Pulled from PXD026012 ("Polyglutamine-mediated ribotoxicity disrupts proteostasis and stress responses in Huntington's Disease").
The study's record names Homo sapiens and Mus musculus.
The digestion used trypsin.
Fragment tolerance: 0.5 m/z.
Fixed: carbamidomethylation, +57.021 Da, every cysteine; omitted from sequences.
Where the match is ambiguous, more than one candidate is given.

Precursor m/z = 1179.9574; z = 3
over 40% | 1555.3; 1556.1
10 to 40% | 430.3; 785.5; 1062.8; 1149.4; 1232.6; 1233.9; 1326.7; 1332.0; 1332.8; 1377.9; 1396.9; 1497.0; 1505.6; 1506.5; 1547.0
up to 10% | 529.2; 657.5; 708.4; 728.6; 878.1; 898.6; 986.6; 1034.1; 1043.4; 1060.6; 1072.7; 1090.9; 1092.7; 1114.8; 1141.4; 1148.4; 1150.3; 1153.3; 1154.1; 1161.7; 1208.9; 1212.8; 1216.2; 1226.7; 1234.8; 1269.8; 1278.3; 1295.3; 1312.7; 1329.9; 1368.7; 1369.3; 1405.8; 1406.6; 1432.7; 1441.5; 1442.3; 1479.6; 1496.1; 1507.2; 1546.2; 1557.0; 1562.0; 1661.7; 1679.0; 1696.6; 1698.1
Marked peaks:
430.3,y4
529.2,y5
657.5,y6
785.5,y8
898.6,y9
1072.7,y11
1233.9,b22²⁺
1269.8,b11-NH3
1396.9,b26-H2O²⁺
1405.8,b26²⁺
1441.5,b27²⁺
1505.6,b28²⁺
1546.2,b29-H2O²⁺ or b29-NH3²⁺
1555.3,b29²⁺
1696.6,b32²⁺
Likeliest peptide: [Carbamyl]-LKASLDRPFTNLESAFYSIVGLSSLGAQVPDAK
Conf.: less likely, 25%
Neutral mass: 3536.850 Da